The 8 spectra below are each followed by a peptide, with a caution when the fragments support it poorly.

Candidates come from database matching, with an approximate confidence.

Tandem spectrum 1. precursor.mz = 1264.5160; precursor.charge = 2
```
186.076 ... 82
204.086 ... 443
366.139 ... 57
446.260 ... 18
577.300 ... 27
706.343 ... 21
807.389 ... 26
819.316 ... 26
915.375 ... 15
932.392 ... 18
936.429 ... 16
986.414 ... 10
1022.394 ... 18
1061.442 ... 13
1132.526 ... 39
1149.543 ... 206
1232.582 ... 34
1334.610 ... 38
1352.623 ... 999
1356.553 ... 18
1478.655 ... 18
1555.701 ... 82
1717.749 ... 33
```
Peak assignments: 446.260 is y4, 577.300 is y5 +M, 706.343 is y6 +E, 807.389 is y7 +T, 936.429 is y8 +E, 819.316 is b7, 932.392 is b8 +I, 915.375 is b8-17, 986.414 is b9-17, 186.076 is HexNAc-H2O oxonium, 204.086 is HexNAc oxonium, 366.139 is HexHexNAc oxonium, 1149.543 is Y0, 1352.623 is Y1, 1555.701 is Y2, 1717.749 is Y3
Top candidate: VN(HexNAc2Hex6)ETEMDIAK
How sure: 0.90
Error: +1.4 ppm
Organism: Homo sapiens
Observed mass: 2527.017 Da

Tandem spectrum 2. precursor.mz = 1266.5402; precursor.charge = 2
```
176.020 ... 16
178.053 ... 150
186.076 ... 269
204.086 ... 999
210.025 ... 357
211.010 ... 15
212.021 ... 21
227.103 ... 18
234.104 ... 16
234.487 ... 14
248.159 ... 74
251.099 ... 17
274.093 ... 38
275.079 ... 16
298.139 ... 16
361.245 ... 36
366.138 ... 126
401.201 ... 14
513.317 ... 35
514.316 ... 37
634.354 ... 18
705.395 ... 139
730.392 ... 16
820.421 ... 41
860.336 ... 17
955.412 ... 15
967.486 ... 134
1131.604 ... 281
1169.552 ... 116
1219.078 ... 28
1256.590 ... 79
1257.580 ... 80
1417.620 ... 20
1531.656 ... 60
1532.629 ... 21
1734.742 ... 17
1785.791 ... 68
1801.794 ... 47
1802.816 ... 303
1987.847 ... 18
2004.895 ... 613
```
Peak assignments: 248.159 is y2 +TK, 361.245 is y3 +I, 634.354 is y5 +C(cam)L, 705.395 is y6 +A, 820.421 is y7 +D, 967.486 is y8 +F, 1169.552 is y10 +SD, 1256.590 is y11 +S, 186.076 is HexNAc-H2O oxonium, 204.086 is HexNAc oxonium, 366.138 is HexHexNAc oxonium, 1801.794 is Y0, 2004.895 is Y1, 275.079 is internal NC(cam)
Top candidate: TAVN(HexNAc2Hex2)C(cam)SSDFDAC(cam)LITK
How sure: 0.90
Error: -0.3 ppm
Organism: Homo sapiens
Observed mass: 2531.066 Da

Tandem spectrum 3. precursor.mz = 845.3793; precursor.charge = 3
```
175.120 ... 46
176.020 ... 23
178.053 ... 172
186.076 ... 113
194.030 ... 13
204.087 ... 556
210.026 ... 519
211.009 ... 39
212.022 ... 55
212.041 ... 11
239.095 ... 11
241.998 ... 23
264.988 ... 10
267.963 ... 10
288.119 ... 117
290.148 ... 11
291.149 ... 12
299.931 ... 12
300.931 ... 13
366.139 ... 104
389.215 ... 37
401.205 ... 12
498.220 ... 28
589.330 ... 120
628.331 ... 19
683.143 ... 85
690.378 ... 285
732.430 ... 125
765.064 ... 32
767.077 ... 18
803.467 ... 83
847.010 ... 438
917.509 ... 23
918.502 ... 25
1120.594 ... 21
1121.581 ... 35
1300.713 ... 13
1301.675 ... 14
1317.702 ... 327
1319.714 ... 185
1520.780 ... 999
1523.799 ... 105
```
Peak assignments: 175.120 is y1 +R, 290.148 is y2 +D, 389.215 is y3 +V, 589.330 is y5 +SI, 690.378 is y6 +T, 803.467 is y7 +I, 917.509 is y8 +N, 288.119 is b3 +TGE, 401.205 is b4 +I, 628.331 is b6 +NI, 498.220 is b5-17, 186.076 is HexNAc-H2O oxonium, 204.087 is HexNAc oxonium, 366.139 is HexHexNAc oxonium, 1317.702 is Y0, 1520.780 is Y1
Top candidate: TGEIN(HexNAc2Hex5)ITSIVDR
How sure: 0.90
Error: -0.2 ppm
Organism: Homo sapiens
Observed mass: 2533.116 Da

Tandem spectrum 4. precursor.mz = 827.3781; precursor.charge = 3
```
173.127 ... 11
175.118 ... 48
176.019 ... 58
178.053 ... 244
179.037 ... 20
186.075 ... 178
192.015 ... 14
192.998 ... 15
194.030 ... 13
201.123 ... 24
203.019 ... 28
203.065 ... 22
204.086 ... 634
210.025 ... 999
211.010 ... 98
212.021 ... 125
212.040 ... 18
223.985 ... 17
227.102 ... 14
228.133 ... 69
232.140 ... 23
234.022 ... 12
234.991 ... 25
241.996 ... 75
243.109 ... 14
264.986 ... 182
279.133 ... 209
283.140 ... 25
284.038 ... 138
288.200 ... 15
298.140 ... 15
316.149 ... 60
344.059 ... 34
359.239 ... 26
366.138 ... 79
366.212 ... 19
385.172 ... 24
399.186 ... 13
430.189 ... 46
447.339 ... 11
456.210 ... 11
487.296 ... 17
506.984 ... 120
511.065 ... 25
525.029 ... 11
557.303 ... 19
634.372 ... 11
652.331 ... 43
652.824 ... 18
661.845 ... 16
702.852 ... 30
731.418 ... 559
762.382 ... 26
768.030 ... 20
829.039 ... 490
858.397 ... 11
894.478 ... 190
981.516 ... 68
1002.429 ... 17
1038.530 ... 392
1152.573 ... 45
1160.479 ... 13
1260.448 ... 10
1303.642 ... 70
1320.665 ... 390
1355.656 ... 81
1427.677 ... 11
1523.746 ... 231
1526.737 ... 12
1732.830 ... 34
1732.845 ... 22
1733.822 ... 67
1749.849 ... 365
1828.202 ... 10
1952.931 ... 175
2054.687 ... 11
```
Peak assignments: 175.118 is y1 +R, 288.200 is y2 +L, 359.239 is y3 +A, 487.296 is y4 +Q, 634.372 is y5 +F, 731.418 is y6 +P, 366.212 is y6^2+, 894.478 is y7 +Y, 981.516 is y8 +S, 1038.530 is y9 +G, 1152.573 is y10 +N, 1320.665 is y12 +PA, 203.065 is b2 +SD, 316.149 is b3 +L, 430.189 is b4 +N, 1303.642 is y12-17, 298.140 is b3-18, 186.075 is HexNAc-H2O oxonium, 204.086 is HexNAc oxonium, 366.138 is HexHexNAc oxonium, 1749.849 is Y0, 1952.931 is Y1, 228.133 is internal LN, 243.109 is internal ANG, 283.140 is internal NPA, 557.303 is internal PFQAL
Top candidate: SDLNPAN(HexNAc2Hex2)GSYPFQALR
How sure: 0.90
Error: -0.0 ppm
Organism: Homo sapiens
Observed mass: 2479.112 Da

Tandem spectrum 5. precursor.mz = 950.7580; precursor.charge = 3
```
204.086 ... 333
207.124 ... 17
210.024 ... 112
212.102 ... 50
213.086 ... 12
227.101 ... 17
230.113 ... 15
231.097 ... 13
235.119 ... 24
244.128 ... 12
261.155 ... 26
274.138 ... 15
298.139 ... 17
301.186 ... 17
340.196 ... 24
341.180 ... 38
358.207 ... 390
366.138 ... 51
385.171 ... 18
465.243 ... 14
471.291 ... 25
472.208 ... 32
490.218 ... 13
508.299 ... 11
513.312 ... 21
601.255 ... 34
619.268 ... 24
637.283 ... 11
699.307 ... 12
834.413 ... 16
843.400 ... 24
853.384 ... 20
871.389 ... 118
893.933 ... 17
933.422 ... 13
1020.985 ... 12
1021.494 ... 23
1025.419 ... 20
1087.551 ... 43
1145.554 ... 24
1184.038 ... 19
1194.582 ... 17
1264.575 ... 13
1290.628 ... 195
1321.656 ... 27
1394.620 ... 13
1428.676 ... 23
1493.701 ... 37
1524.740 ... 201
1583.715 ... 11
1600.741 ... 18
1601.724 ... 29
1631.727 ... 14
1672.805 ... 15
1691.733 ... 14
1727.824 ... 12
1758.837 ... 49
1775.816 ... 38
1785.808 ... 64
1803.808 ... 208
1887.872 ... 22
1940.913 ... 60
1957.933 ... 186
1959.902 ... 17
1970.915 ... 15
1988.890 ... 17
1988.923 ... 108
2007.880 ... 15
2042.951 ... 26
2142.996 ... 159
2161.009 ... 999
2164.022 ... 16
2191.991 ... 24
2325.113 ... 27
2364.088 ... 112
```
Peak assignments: 261.155 is y2 +NK, 358.207 is y3 +P, 471.291 is y4 +L, 1087.551 is y10, 1321.656 is y12 +PH, 274.138 is b3 +TAT, 490.218 is b5 +ES, 637.283 is b6 +F, 871.389 is b8 +PH, 1600.741 is b15, 244.128 is y2-17, 340.196 is y3-18, 341.180 is y3-17, 385.171 is b4-18, 472.208 is b5-18, 619.268 is b6-18, 853.384 is b8-18, 1583.715 is b15-17, 843.400 is a8, 204.086 is HexNAc oxonium, 366.138 is HexHexNAc oxonium, 1957.933 is Y0, 2161.009 is Y1, 2364.088 is Y2, 207.124 is internal PH-28, 212.102 is internal PN, 213.086 is internal TE-18, 231.097 is internal TE, 235.119 is internal PH
Top candidate: TATESFPHPGFN(HexNAc2Hex3)NSLPNK
How sure: 0.90
Error: +0.7 ppm
Organism: Homo sapiens
Observed mass: 2849.252 Da

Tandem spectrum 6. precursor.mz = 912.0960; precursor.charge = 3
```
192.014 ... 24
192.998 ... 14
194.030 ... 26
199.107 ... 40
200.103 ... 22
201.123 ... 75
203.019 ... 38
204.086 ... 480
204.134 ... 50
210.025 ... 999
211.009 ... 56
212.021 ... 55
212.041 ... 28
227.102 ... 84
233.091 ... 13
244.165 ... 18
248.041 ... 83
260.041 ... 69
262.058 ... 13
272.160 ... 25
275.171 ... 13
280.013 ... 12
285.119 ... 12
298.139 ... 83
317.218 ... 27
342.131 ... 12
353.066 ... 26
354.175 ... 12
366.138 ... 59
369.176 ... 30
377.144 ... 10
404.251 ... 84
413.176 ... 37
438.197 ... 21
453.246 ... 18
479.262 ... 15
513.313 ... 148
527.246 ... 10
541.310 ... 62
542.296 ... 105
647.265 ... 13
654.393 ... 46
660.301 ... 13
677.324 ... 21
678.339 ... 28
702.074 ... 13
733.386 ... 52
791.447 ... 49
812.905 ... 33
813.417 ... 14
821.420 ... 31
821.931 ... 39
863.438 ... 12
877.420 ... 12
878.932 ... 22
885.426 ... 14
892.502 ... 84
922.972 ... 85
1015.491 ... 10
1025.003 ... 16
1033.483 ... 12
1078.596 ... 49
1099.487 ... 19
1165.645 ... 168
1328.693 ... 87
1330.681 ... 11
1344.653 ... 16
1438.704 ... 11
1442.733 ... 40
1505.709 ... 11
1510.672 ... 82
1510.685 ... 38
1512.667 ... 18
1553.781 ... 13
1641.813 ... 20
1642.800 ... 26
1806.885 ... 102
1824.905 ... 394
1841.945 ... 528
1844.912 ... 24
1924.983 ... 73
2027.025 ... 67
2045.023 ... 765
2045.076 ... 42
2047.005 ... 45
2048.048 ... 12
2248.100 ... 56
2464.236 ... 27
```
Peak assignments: 204.134 is y2 +GK, 317.218 is y3 +I, 404.251 is y4 +S, 541.310 is y5 +H, 654.393 is y6 +L, 791.447 is y7 +H, 892.502 is y8 +T, 1078.596 is y10 +SV, 1165.645 is y11 +S, 1328.693 is y12 +Y, 1442.733 is y13 +N, 1641.813 is y15 +AQ, 821.420 is y15^2+, 201.123 is b2 +TV, 272.160 is b3 +A, 677.324 is b6 +QNY, 1438.704 is b13, 1553.781 is y14-17, 812.905 is y15-17^2+, 660.301 is b6-17, 1033.483 is b10-18, 244.165 is a3, 204.086 is HexNAc oxonium, 366.138 is HexHexNAc oxonium, 1841.945 is Y0, 2045.023 is Y1, 2248.100 is Y2, 200.103 is internal AQ
Top candidate: TVAQN(HexNAc2Hex3)YSSVTHLHSIGK
How sure: 0.90
Error: +2.1 ppm
Organism: Homo sapiens
Observed mass: 2733.266 Da

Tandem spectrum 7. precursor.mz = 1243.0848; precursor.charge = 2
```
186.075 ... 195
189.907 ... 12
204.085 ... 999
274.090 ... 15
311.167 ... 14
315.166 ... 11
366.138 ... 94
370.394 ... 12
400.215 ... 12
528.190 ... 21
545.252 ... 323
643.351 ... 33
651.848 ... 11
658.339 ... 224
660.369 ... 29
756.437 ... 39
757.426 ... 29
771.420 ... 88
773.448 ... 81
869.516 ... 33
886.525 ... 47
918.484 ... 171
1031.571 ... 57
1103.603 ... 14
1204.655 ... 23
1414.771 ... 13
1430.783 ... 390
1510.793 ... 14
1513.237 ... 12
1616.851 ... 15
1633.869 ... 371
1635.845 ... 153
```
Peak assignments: 545.252 is y5, 658.339 is y6 +L, 771.420 is y7 +I, 918.484 is y8 +F, 1031.571 is y9 +I, 400.215 is b4, 660.369 is b6 +IF, 773.448 is b7 +I, 886.525 is b8 +L, 315.166 is y3-18, 311.167 is b3-18, 643.351 is b6-17, 756.437 is b7-17, 869.516 is b8-17, 186.075 is HexNAc-H2O oxonium, 204.085 is HexNAc oxonium, 366.138 is HexHexNAc oxonium, 528.190 is Hex2HexNAc oxonium, 1430.783 is Y0, 1633.869 is Y1
Top candidate: N(HexNAc2Hex4)ITAIFILPDEGK
How sure: 0.90
Error: +1.3 ppm
Organism: Homo sapiens
Observed mass: 2484.155 Da

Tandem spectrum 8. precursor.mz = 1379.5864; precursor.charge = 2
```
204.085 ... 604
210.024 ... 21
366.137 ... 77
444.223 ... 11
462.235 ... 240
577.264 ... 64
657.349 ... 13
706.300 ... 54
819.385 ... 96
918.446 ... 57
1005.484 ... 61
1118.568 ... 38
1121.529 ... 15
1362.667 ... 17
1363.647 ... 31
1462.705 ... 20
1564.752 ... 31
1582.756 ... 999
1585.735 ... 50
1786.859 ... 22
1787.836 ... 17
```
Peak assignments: no ion series assigned
Top candidate: none found
Observed mass: 2757.158 Da

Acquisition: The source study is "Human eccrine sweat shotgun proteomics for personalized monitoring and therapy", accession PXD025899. The sample was obtained from Homo sapiens. The digesting enzyme was trypsin. Note that the instrument was Q Exactive Plus. Note that fragments of known charge are reported as if singly charged.